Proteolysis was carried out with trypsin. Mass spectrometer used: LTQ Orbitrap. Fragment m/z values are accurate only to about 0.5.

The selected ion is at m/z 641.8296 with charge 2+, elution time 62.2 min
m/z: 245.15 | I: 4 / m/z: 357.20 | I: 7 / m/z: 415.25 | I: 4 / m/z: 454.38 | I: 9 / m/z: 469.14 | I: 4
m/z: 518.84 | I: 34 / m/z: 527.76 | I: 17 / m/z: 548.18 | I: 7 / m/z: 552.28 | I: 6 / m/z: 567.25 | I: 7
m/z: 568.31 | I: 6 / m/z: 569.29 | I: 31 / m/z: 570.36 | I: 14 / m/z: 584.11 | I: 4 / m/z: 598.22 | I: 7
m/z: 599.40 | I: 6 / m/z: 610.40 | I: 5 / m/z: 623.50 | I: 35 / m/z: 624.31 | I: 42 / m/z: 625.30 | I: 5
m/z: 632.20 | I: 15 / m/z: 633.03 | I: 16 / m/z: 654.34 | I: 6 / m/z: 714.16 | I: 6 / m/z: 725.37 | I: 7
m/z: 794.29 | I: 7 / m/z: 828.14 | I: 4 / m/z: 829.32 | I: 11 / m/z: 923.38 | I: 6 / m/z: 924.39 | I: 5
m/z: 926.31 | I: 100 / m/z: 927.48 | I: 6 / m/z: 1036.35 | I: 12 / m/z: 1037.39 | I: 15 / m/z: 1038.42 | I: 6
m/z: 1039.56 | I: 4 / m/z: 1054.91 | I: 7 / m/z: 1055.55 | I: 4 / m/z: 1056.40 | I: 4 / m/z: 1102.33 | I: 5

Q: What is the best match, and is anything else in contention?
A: LDQPFIDC(+57.02)IR(+6.02)
ID confidence: high
Runners-up: none

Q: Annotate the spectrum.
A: 357.20 [b3] | 415.25 [y6++] | 454.38 [y3 or b4] | 518.84 [y8-H2O++] | 527.76 [y8++] | 552.28 [y4-NH3] | 569.29 [y4] | 570.36 [y4 M+1] | 633.03 [precursor-H2O++] | 829.32 [b7 or y6] | 926.31 [y7] | 927.48 [y7 M+1] | 1036.35 [y8-H2O] | 1037.39 [y8-NH3] | 1038.42 [y8-NH3 M+1]